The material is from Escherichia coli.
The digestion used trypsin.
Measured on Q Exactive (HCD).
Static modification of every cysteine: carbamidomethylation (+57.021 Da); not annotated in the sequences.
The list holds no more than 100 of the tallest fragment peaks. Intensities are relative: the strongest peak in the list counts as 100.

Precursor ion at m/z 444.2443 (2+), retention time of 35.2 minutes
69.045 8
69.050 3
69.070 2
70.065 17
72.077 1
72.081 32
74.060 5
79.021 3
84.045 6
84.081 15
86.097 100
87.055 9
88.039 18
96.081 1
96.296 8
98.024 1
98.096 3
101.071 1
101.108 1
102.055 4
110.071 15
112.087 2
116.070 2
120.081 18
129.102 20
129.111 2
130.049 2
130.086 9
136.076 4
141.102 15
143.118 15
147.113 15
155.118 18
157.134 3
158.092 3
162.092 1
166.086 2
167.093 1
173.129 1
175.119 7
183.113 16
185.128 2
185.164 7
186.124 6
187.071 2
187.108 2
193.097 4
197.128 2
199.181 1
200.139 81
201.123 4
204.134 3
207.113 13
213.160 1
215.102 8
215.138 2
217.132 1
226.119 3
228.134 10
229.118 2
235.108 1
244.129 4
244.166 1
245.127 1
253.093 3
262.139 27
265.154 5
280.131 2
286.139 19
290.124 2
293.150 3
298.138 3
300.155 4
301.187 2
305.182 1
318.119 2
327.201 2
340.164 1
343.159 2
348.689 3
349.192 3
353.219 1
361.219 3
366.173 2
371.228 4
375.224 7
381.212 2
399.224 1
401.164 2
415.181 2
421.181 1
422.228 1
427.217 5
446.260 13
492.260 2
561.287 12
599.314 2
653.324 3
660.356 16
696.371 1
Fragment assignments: imm(L/I) = 86.10, a2 = 200.14, imm(V) = 72.08, y2 = 262.14, y1-H2O = 129.10, internal-VDA = 286.14, imm(D) = 88.04, y6 = 660.36, y1 = 147.11, imm(K-NH3) = 84.08, y4 = 446.26, y5 = 561.29, b2 = 228.13, y1-NH3 = 130.09, a1 = 87.06, internal-VD = 215.10, y3 = 375.22, internal-IV-CO = 185.16, internal-DAI = 300.16, internal-ID-CO = 201.12, y2-H2O = 244.13, internal-AI-CO = 157.13, internal-DA = 187.07, internal-DAID = 415.18, internal-ID = 229.12, internal-AI = 185.13, internal-VD-CO = 187.11, b3 = 327.20, imm(K) = 101.11, internal-IVDA = 399.22, internal-IV = 213.16
Top hit: NIVDAIDK
Confidence: very high
Modified residues: none | Elemental formula: C38H66N10O14 | Matched intensity: 61% | Organism: Escherichia coli